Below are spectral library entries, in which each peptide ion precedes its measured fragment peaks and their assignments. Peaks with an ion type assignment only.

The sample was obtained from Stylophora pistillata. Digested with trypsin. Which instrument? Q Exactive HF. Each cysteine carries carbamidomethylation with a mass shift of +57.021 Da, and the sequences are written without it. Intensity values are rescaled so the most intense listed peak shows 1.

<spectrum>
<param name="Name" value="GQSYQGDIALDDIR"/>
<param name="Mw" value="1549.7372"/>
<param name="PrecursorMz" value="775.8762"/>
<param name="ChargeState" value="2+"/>
<productMz>101.071 136.076 169.061 175.119 186.087 223.108 251.103 255.108 256.092 273.119 288.203 292.128 301.114 379.161 403.230 418.172 436.181 518.257 546.230 549.284 631.337 702.378 815.458 849.371 930.488 987.510 1097.562 1098.543 1115.568 1278.633 1365.662</productMz>
<abundance>0.033 0.138 0.181 0.140 0.347 0.128 0.060 0.218 0.056 0.216 0.551 0.048 0.064 0.050 0.085 0.091 0.044 0.118 0.037 0.068 0.195 0.467 0.280 0.045 0.149 1.000 0.051 0.171 0.422 0.318 0.377</abundance>
<annotation>"immonium Q" "immonium Y" "b2-NH3" "y1" "b2" "internal SY-CO" "internal SY" "b3-H2O" "b3-NH3" "b3" "y2" "internal YQ" "internal QGD" "internal QSY" "y3" "b4-H2O" "b4" "y4" "b5-H2O" "y10-H2O 2+" "y5" "y6" "y7" "b8" "y8" "y9" "y10-H2O" "y10-NH3" "y10" "y11" "y12"</annotation>
</spectrum>
P(correct): 99%